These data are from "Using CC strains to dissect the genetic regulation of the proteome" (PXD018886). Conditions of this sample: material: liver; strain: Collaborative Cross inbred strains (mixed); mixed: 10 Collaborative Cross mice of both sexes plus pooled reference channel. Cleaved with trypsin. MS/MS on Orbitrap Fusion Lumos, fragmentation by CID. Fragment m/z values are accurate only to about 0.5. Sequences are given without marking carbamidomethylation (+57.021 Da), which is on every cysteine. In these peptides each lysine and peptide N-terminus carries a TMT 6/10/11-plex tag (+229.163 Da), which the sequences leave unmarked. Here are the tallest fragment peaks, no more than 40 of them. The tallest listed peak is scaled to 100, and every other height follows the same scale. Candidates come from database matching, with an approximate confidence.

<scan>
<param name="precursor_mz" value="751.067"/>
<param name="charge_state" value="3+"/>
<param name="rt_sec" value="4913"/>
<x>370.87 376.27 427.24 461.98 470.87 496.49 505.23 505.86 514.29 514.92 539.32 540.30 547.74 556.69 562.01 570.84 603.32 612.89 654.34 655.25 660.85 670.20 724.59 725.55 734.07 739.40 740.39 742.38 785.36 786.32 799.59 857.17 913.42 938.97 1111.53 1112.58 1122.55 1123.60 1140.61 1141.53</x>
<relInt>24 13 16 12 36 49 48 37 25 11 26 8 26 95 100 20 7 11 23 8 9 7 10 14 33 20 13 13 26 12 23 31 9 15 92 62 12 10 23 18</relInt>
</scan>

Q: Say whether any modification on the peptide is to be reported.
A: The answer is no.

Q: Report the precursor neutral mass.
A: 2250.179 Da; that is (m/z − 1.00728) times 3.

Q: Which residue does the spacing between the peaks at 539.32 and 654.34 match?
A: A difference of 115.02 is observed; it matches aspartate (D), residue mass 115.03.

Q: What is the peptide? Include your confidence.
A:
- MLEHLSSLPTQMDYK [0.99]

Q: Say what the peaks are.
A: 562.01 -> b8-H2O++, 556.69 -> y7++, 1111.53 -> y7, 1112.58 -> y7 M+1, 505.23 -> b7-H2O++, 470.87 -> b6++, 734.07 -> b11++, 857.17 -> b13++, 539.32 -> y2, 785.36 -> y4, 514.29 -> b7++, 370.87 -> b4++, 799.59 -> b12++, 1140.61 -> b8, 654.34 -> y3, 570.84 -> b8++, 1141.53 -> b8 M+1, 427.24 -> b5++, 376.27 -> y1, 786.32 -> y4 M+1, 1122.55 -> b8-H2O, 612.89 -> y8++, 1123.60 -> b8-H2O M+1, 660.85 -> b10-H2O++, 913.42 -> y5, 540.30 -> y2 M+1, 655.25 -> y3 M+1, 670.20 -> b10++, 603.32 -> b3

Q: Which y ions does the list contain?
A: y1, y2, y3, y4, y5, y7 and y8.

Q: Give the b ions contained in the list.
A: b3, b4, b5, b6, b7, b8, b10, b11, b12 and b13.

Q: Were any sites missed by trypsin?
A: There are none.

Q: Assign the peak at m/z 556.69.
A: The annotation at m/z 556.69 is y7++, which stands for the last 7 residues (PTQMDYK), charge 2+.